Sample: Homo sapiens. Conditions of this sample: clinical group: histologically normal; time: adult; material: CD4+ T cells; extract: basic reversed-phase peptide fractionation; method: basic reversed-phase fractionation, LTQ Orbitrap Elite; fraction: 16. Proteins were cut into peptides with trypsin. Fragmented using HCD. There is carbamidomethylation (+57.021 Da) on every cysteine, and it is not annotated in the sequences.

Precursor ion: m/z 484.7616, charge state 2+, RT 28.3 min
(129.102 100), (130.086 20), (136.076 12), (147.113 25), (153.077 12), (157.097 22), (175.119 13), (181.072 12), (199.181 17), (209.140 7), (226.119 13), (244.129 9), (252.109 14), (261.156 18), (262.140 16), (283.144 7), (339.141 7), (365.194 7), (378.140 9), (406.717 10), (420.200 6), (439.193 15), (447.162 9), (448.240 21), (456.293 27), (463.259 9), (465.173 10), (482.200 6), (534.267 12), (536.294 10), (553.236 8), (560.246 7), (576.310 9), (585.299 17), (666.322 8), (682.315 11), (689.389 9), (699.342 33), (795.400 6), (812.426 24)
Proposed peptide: [Carbamyl]-IINHSVDK - low; [Carbamyl]-ILNHSVDK - low
Mass alone cannot separate the I and L versions.
Neutral mass: 967.509 Da
Fragment matches (best match): 147.113 = y1; 262.140 = y2; 448.240 = y4; 585.299 = y5; 699.342 = y6; 812.426 = y7; 406.717 = y7++; 157.097 = b1; 130.086 = y1-NH3; 244.129 = y2-H2O; 682.315 = y6-NH3; 795.400 = y7-NH3; 129.102 = a1; 252.109 = NH internal; 339.141 = NHS internal; 365.194 = INH internal; 439.193 = HSVD internal